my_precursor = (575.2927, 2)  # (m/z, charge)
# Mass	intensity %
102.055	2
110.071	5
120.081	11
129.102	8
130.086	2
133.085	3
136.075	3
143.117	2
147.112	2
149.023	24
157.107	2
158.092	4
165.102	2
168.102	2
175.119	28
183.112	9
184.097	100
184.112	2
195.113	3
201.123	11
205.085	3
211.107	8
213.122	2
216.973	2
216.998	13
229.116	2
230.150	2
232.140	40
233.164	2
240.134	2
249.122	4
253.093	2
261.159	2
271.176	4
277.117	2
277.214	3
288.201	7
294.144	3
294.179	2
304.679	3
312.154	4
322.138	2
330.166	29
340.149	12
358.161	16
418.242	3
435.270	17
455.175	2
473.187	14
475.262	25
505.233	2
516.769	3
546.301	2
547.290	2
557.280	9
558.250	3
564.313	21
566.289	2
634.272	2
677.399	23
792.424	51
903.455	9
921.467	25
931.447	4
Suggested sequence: K[Succinyl]EDIEFIR (99%)
Mods: succinylation on K1; Calculated monoisotopic mass: 1148.5714 Da; Mass error: -0.4 ppm; Bond coverage: 7 of 7; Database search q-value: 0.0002; From protein: Aspartate--tRNA ligase, mitochondrial (Dars2, Q8BIP0); Location: 380-387
Fragment annotation:
mz,ion
102.055,imm. E
120.081,imm. F
157.107,y1-H2O
158.092,y1-NH3
175.119,y1
201.123,a1
229.116,internal DI
233.164,internal FI-CO
249.122,internal EF-CO
261.159,internal FI
271.176,y2-NH3
277.117,internal EF
288.201,y2
330.166,a2
340.149,b2-H2O
358.161,b2
418.242,y3-NH3
435.270,y3
455.175,b3-H2O
473.187,b3
546.301,y4-H2O
547.290,y4-NH3
564.313,y4
566.289,p-H2O 2+
677.399,y5
792.424,y6
903.455,y7-H2O
921.467,y7

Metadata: Sample organism: Mus musculus. The sample: strain: C57BL/6; material: brain tissue; treatment: sham (saline injection); time: 3 days after surgery; extract: succinyllysine-enriched peptides. Proteolysis was carried out with trypsin. The instrument in this experiment was Q Exactive HF; ions were fragmented by HCD.